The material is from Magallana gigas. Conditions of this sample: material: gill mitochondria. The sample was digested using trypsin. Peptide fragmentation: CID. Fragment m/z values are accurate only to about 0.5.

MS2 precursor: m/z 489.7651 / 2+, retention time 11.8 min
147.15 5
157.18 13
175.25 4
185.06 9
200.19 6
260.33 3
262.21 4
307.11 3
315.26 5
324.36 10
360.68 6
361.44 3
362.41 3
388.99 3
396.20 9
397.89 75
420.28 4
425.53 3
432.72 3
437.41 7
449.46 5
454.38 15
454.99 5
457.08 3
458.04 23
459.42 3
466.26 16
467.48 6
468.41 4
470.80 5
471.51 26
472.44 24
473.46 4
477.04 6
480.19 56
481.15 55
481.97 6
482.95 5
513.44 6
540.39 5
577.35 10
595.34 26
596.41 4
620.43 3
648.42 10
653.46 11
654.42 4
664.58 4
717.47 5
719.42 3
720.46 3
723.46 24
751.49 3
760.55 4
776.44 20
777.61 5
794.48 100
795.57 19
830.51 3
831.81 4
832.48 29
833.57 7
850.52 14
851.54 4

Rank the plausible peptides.
AIAKEGFDK
Confidence: 99%
Other candidates: none in contention

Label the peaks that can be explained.
794.48 is y7, 397.89 is y7++, 832.48 is b8, 595.34 is y5, 723.46 is y6, 776.44 is y7-H2O, 795.57 is y7 isotope, 466.26 is y4, 454.38 is y8++, 157.18 is a2, 577.35 is y5-H2O, 185.06 is b2, 833.57 is b8 isotope, 513.44 is b5, 147.15 is y1, 777.61 is y7-H2O isotope, 717.47 is b7, 262.21 is y2, 596.41 is y5 isotope